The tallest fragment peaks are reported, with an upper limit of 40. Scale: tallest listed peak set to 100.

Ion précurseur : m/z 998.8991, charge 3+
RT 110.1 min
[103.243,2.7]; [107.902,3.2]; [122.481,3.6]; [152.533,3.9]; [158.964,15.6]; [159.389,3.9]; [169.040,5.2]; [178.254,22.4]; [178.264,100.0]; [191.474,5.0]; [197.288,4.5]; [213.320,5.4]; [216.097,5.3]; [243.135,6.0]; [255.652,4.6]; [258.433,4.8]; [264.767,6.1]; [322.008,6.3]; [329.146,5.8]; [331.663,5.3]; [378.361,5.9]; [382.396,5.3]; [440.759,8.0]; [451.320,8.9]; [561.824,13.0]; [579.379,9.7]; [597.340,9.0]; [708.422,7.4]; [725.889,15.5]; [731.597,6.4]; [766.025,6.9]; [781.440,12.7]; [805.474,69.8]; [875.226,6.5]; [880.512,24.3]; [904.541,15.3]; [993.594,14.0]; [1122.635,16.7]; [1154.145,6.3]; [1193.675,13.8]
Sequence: [TMTpro]-FLSEVLEAQEAQSQLLVPEQK[TMTpro] 0.99
Modified residues: a TMTpro tag on the N-terminus and a TMTpro tag on K21; Formula: C122[13C]14H222N28[15N]4O42; Theoretical neutral mass: 2993.6570 Da; Precursor error: +6.1 ppm; Matched intensity: 40%; Backbone bonds with an ion: 10 of 20; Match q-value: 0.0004; Protein: Inositol polyphosphate 5-phosphatase OCRL (Ocrl, Q6NVF0); Measured neutral mass: 2993.675 Da; Stretches of unproven order: F1-E4, Q9-L16
Annotation: {"329.146": "EAQ internal", "451.320": "y(1)+", "579.379": "y(2)+", "708.422": "y(3)+", "781.440": "b(4)+", "805.474": "y(4)+", "880.512": "b(5)+", "904.541": "y(5)+", "993.594": "b(6)+", "1122.635": "b(7)+", "1193.675": "b(8)+"}

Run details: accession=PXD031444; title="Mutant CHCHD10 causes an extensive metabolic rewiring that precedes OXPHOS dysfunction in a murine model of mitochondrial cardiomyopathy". The sample was sourced from Mus musculus. Conditions of this sample: material: heart. Proteolysis was carried out with trypsin. Fragmentation: HCD; instrument: Orbitrap Fusion Lumos.